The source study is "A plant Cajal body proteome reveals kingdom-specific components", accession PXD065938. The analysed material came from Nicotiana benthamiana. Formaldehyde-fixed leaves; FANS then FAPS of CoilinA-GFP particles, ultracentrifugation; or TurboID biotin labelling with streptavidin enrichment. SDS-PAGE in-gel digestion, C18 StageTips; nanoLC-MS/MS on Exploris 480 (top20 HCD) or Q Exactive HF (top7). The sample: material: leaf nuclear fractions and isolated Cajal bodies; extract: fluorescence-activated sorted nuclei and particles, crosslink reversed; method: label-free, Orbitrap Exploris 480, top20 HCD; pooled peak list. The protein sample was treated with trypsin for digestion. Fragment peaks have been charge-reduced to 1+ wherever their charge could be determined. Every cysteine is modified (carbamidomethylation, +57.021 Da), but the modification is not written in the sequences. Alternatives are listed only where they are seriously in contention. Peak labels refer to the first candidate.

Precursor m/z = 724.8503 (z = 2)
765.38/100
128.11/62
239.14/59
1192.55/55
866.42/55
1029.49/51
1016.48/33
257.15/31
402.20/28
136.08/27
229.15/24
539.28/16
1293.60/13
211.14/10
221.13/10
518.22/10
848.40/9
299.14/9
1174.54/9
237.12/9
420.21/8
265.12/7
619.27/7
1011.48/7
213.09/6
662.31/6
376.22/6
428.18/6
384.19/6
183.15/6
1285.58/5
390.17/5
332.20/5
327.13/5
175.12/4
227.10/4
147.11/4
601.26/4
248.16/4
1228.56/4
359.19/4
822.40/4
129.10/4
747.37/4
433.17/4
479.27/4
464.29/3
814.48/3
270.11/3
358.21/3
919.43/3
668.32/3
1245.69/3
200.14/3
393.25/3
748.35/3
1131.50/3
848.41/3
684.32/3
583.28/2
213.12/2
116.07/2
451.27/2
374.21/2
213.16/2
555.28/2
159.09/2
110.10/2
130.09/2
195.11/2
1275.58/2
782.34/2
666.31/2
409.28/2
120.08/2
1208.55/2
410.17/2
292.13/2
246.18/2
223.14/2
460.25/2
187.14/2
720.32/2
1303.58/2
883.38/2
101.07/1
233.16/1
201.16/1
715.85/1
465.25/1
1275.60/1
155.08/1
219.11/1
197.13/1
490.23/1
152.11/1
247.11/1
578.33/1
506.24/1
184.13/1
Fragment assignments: 147.11 = y1 +K | 248.16 = y2 +T | 376.22 = y3 +Q | 539.28 = y4 +Y | 668.32 = y5 +E | 765.38 = y6 +P | 866.42 = y7 +T | 1029.49 = y8 +Y | 1192.55 = y9 +Y | 1293.60 = y10 +T | 257.15 = b2 +[Acetyl]-LT | 420.21 = b3 +Y | 583.28 = b4 +Y | 684.32 = b5 +T | 129.10 = y1-18 | 130.09 = y1-17 | 358.21 = y3-18 | 359.19 = y3-17 | 747.37 = y6-18 | 748.35 = y6-17 | 848.41 = y7-18 | 1011.48 = y8-18 | 506.24 = y8-18(2+) | 1174.54 = y9-18 | 1275.58 = y10-18 | 239.14 = b2-18 | 402.20 = b3-18 | 666.31 = b5-18 | 128.11 = a1 | 229.15 = a2 | 555.28 = a4 | 715.85 = precursor-18(2+) | 227.10 = internal-PE | 237.12 = internal-TY-28 | 247.11 = internal-TY-18 | 265.12 = internal-TY | 292.13 = internal-YQ | 299.14 = internal-YY-28 | 327.13 = internal-YY | 390.17 = internal-PEY | 410.17 = internal-TYY-18 | 428.18 = internal-TYY | 518.22 = internal-PEYQ | 619.27 = internal-PEYQT | 101.07 = immonium Q | 136.08 = immonium Y
Proposed sequence: [Acetyl]-LTYYTPEYQTK
Certainty: medium, 80%